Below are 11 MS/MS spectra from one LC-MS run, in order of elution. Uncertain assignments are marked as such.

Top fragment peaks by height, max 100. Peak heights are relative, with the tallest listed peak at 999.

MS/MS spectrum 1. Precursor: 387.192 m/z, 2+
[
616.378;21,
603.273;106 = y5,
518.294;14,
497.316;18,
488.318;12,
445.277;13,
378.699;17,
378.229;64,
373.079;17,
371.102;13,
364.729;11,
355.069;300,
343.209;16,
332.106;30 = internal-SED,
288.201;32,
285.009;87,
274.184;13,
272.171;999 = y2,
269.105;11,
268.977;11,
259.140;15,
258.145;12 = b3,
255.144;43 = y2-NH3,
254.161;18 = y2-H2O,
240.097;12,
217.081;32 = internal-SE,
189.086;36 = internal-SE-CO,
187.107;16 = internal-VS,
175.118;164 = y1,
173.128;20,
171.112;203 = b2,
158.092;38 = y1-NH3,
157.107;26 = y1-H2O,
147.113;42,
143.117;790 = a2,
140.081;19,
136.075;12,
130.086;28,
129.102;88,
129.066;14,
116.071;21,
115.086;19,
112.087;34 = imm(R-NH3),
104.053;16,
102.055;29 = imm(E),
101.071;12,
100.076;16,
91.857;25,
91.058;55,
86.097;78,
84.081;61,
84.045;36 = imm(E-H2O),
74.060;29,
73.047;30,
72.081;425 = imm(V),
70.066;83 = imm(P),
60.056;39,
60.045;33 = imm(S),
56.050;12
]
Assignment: AVSEDPR [high, 85%] / another sequence or form [very low, 15%]
PTMs: none
Formula: C31H52N10O13
Explained intensity: 70%
Taxon: Saccharomyces cerevisiae
Order taken from the database: A1-V2, E4-D5

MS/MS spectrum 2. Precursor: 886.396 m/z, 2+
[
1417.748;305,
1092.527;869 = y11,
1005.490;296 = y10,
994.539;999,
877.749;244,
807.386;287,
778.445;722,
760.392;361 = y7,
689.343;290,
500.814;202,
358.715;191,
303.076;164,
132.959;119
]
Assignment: SSNNNYSSGTATNNVNK [low, 60%] / another sequence or form [low, 40%]

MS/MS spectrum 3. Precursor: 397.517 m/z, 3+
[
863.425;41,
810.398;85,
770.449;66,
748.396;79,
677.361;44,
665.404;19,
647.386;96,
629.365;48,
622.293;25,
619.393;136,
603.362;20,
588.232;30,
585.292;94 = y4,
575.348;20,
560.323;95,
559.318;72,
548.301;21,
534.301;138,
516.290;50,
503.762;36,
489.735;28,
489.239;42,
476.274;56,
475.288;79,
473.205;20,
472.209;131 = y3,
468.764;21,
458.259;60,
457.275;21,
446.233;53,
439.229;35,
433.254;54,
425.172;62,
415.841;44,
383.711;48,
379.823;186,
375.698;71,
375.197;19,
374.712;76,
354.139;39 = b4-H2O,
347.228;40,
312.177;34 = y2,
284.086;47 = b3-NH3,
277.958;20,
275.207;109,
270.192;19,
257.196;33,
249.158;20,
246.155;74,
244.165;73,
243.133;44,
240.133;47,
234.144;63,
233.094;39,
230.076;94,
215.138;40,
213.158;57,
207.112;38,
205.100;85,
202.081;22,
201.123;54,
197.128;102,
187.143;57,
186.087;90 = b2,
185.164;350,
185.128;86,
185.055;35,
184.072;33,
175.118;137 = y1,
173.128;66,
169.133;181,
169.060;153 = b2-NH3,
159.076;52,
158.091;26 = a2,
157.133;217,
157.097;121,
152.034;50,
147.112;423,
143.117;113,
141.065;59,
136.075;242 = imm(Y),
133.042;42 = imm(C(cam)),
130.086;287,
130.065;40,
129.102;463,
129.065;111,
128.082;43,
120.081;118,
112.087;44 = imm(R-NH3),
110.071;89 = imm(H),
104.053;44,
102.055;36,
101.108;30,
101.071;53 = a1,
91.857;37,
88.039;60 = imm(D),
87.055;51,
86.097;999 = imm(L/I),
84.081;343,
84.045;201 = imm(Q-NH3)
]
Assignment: QGDAAYLC(+57.02)HR [very high, 99%]
PTMs: carbamidomethylation on C8
Formula: C49H75N17O16S
Explained intensity: 27%
Taxon: Saccharomyces cerevisiae
Order taken from the database: Q1-G2, D3-Y6

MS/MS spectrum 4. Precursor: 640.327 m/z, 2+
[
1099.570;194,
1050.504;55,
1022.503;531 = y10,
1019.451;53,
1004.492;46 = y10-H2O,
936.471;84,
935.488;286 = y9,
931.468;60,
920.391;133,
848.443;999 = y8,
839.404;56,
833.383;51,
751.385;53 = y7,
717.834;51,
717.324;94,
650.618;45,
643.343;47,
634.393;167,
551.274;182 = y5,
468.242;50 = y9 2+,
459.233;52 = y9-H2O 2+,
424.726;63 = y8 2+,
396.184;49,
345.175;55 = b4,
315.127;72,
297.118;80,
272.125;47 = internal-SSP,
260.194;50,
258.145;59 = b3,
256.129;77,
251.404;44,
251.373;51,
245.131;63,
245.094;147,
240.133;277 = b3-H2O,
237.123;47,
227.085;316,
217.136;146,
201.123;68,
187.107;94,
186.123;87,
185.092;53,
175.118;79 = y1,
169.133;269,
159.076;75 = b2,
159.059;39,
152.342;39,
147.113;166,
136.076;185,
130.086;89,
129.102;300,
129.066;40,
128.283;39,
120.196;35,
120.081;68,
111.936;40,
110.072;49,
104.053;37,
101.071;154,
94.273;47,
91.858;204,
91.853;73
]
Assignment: ASVSSPSISTTSR [very high, 99%]
PTMs: none
Formula: C51H90N16O22
Explained intensity: 39%
Taxon: Saccharomyces cerevisiae
Order taken from the database: A1-S2, S7-I8, S9-S12

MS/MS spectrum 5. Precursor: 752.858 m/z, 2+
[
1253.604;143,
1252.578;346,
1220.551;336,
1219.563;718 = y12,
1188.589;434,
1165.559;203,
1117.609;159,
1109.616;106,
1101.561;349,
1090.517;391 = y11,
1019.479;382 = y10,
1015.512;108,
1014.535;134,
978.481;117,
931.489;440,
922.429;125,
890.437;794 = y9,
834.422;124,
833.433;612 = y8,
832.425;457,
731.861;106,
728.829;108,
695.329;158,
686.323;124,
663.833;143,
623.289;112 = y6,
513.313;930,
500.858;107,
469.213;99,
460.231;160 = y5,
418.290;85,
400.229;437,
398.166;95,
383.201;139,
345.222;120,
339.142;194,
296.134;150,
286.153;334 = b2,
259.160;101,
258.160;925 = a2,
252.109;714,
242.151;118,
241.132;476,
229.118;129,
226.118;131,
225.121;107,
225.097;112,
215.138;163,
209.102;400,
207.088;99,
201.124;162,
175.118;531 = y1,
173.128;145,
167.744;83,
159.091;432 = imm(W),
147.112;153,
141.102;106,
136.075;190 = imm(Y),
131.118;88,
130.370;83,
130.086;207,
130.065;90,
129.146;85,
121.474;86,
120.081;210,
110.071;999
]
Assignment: WVEAEGPLYGNGGR [very high, 99%]
PTMs: none
Formula: C67H97N19O21
Explained intensity: 32%
Taxon: Saccharomyces cerevisiae
Order taken from the database: W1-V2, P7-L8, G10-G13

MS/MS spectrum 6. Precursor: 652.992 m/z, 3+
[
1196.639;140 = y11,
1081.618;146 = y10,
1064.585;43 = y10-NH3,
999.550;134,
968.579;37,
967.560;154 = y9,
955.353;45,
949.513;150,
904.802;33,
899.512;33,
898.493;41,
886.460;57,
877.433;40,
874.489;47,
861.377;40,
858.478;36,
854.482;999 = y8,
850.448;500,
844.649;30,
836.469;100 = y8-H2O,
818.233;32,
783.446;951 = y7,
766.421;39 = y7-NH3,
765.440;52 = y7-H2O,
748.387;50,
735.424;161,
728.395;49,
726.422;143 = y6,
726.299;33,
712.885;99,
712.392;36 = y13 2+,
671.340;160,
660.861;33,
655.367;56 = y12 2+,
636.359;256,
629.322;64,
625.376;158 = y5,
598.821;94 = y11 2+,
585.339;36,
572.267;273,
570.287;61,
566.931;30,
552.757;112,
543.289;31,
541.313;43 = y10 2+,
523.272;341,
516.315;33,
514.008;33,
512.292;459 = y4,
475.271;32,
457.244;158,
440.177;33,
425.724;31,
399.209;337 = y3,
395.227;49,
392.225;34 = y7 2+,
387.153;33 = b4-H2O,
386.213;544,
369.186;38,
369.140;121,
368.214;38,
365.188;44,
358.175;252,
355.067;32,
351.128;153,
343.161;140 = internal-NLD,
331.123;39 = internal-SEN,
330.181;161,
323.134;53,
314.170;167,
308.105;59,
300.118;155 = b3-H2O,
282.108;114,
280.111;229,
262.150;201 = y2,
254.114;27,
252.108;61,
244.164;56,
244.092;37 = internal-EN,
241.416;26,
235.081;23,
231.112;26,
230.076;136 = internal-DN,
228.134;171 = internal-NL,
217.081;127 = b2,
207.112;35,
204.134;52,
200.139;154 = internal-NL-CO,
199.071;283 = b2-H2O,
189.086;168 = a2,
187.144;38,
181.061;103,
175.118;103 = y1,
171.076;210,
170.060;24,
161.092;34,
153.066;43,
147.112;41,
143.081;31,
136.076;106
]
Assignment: ESTSENLDNLAGTILHSR [very high, 99%]
PTMs: none
Formula: C80H133N25O32
Explained intensity: 47%
Taxon: Saccharomyces cerevisiae
Order taken from the database: E1-S2, T3-E5

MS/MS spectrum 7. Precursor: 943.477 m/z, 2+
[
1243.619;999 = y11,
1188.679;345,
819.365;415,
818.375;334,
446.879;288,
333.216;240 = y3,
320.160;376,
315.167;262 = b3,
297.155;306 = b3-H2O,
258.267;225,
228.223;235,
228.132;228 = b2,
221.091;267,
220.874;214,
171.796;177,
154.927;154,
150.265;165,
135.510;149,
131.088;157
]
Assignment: LNSASAVAC(+57.02)GYLQAFVSK [low, 60%] / another sequence or form [low, 40%]

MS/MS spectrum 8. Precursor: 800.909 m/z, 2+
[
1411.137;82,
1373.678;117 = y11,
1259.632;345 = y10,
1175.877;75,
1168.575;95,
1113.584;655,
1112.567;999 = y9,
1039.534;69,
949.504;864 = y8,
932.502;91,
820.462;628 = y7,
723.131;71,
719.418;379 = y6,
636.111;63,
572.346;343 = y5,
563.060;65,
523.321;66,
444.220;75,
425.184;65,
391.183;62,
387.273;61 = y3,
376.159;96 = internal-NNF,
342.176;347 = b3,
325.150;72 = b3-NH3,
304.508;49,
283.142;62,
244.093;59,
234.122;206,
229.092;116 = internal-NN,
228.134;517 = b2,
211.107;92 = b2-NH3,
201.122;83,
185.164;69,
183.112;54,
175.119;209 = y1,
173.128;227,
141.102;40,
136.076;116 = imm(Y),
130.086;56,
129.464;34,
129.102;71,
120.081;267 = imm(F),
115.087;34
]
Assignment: INNFYETFGQVLR [very high, 99%]
PTMs: none
Formula: C74H109N19O21
Explained intensity: 68%
Taxon: Saccharomyces cerevisiae
Order taken from the database: I1-N2, G9-Q10, V11-L12

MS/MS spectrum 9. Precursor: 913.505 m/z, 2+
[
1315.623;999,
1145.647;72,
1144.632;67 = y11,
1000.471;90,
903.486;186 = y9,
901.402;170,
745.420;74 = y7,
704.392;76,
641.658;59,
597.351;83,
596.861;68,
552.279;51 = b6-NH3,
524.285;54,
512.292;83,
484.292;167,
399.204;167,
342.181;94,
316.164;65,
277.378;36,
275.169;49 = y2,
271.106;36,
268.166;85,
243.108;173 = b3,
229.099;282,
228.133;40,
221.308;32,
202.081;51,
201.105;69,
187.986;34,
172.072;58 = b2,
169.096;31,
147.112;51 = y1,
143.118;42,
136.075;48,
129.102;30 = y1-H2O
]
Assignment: GNAIVNLLQSAGVNTVQK [high, 90%]
PTMs: none
Formula: C78H136N24O26
Explained intensity: 20%
Taxon: Saccharomyces cerevisiae
Order taken from the database: G1-N2, I4-L7, L8-Q9, S10-A11, G12-V16

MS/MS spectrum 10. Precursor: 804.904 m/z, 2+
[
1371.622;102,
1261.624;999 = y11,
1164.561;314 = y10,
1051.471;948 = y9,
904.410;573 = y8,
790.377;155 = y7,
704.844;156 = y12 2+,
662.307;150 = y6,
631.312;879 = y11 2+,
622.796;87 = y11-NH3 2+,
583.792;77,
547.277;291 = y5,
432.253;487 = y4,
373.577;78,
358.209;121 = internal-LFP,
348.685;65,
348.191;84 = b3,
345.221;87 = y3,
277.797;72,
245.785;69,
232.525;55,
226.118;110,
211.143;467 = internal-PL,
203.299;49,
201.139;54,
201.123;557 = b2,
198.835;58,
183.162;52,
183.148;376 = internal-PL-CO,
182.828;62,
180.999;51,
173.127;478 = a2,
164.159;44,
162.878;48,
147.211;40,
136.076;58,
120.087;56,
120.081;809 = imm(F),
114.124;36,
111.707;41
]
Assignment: SLFPLFNQDDSGLR [very high, 99%]
PTMs: none
Formula: C72H109N19O23
Explained intensity: 86%
Taxon: Saccharomyces cerevisiae
Order taken from the database: S1-L2, G12-R14

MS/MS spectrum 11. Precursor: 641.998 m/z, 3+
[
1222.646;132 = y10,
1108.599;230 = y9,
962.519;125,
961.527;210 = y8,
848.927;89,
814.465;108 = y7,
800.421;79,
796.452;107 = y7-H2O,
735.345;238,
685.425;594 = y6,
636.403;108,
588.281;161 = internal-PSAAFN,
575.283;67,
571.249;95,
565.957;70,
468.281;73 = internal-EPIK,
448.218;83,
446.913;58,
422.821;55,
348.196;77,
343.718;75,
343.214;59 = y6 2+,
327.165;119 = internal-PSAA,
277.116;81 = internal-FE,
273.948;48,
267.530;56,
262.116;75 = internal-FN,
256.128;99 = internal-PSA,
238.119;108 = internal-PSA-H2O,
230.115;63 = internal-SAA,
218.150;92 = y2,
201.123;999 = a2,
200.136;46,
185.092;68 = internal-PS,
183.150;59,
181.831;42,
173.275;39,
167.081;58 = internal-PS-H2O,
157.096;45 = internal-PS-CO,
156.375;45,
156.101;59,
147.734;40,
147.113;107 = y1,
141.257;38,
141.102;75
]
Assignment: DIPSAAFNFFEPIKEAK [high, 90%]
PTMs: none
Formula: C91H134N20O26
Explained intensity: 67%
Taxon: Saccharomyces cerevisiae
Order taken from the database: D1-F7, P12-E15

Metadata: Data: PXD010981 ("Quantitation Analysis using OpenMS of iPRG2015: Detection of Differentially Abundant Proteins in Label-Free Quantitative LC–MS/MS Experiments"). This one is from Saccharomyces cerevisiae. Benchmark study testing how statistical analysis affects the detection of differentially abundant proteins in label-free LC-MS/MS. Four samples with a constant yeast tryptic digest background were spiked with six proteins at different known amounts, and each sample was analysed in three acquisitions. This project holds the OpenMS analysis exported to mzTab. Conditions of this sample: strain: S288c (ATCC 204508); material: tryptic digest of whole cells with spiked-in protein digests; spike-in mixture: sample 1. Protein digestion was performed with trypsin. Note that the data were acquired on Q Exactive with HCD fragmentation.